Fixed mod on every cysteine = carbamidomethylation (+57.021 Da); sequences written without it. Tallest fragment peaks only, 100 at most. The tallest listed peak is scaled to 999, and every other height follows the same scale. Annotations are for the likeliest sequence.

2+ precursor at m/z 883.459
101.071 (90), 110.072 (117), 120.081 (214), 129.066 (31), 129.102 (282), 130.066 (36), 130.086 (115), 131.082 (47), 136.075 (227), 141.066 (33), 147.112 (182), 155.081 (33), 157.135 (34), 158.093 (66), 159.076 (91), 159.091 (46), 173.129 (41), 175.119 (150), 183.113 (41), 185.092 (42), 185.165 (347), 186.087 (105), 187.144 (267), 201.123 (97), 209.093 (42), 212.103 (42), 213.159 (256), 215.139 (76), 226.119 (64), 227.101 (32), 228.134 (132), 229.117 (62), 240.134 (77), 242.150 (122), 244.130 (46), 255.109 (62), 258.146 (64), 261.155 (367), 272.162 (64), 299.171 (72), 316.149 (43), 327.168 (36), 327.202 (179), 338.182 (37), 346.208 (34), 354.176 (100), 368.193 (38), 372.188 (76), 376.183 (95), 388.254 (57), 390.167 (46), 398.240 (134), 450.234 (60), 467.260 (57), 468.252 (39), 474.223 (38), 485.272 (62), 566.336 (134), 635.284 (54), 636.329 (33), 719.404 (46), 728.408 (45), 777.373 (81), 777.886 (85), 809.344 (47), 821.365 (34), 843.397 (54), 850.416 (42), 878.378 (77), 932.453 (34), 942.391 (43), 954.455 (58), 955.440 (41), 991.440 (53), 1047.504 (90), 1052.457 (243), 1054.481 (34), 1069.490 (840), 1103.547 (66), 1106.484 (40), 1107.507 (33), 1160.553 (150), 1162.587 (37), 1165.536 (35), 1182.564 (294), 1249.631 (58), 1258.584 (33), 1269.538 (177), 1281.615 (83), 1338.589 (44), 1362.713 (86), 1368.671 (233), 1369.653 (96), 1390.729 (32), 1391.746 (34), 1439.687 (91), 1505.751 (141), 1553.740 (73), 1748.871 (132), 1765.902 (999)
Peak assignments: 147.112 -> y1 +K, 261.155 -> y2 +N, 376.183 -> y3 +D, 636.329 -> y5 +FI, 1069.490 -> y9, 1182.564 -> y10 +I, 1368.671 -> y12 +SV, 1439.687 -> y13 +A, 1553.740 -> y14 +N, 777.373 -> y14^2, 213.159 -> b2 +VL, 327.202 -> b3 +N, 398.240 -> b4 +A, 485.272 -> b5 +S, 1390.729 -> b13, 1505.751 -> b14 +D, 129.102 -> y1-18, 130.086 -> y1-17, 244.130 -> y2-17, 1052.457 -> y9-17, 1165.536 -> y10-17, 467.260 -> b5-18, 468.252 -> b5-17, 566.336 -> b6-18, 185.165 -> a2, 1765.902 -> parent, 131.082 -> int AS-28, 141.066 -> int AS-18, 158.093 -> int NA-28, 159.076 -> int AS, 186.087 -> int NA, 201.123 -> int ID-28, 228.134 -> int LN, 229.117 -> int ID, 240.134 -> int ASV-18, 258.146 -> int ASV, 299.171 -> int LNA, 372.188 -> int NASV, 101.071 -> Imm-Q, 120.081 -> Imm-F
Candidate peptides:
  VLNASVIPEGQFIDNK + a sodium ion in place of a proton (+21.982 Da) (site open) - fairly confident
Measured neutral mass: 1764.903 Da

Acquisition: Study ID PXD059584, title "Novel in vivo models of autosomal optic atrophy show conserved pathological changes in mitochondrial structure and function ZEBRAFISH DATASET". Organism: Danio rerio. Recorded for this sample: material: larval heads. Digestion protease: trypsin. Instrument = Q Exactive. Charge deconvolution was applied to those fragments whose charge was readable.